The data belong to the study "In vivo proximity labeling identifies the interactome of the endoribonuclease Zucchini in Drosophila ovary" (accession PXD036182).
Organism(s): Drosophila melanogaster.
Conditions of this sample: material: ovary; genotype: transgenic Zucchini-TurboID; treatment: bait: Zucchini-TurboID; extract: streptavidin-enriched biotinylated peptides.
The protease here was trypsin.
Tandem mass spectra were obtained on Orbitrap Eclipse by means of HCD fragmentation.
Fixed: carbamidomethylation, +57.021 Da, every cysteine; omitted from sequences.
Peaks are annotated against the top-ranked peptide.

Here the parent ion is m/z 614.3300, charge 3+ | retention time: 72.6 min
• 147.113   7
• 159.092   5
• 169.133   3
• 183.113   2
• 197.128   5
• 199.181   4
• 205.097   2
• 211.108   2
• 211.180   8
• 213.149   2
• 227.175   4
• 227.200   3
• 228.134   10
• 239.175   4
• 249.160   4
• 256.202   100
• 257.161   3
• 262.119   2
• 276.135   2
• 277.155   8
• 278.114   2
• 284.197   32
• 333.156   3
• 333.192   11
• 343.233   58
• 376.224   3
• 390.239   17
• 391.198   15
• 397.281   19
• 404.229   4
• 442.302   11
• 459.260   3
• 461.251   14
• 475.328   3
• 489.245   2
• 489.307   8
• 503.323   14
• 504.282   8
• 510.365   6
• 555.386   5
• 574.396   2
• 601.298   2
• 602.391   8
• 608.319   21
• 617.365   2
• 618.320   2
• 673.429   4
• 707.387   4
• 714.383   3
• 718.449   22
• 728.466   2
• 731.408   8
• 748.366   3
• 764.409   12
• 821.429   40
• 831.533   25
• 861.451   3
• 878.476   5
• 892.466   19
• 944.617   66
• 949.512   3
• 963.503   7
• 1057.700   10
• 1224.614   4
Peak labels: 147.113 y(1), 333.192 y(2), 404.229 y(3), 461.251 y(4), 608.319 y(5), 707.387 y(6), 764.409 y(7), 821.429 y(8), 892.466 y(9), 963.503 y(10), 1224.614 y(13), 228.134 b(2), 391.198 b(3), 504.282 b(4), 617.365 b(5), 731.408 b(7), 878.476 b(8), 949.512 b(9), 211.108 b(2)-NH3, 714.383 b(7)-NH3, 861.451 b(8)-NH3, 262.119 int GGF, 276.135 int GFA, 284.197 int LIG, 333.156 int GGFA, 390.239 int YLI, 159.092 imm. W
Assignment: INYLIGGFAAGGVFGAWK
Probability correct: 0.99
Runners-up: none close
Share of listed intensity explained: 38%; Bond coverage: 15 of 17; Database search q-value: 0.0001; Precursor neutral mass: 1839.968 Da; Residues the ladder does not order: I1-N2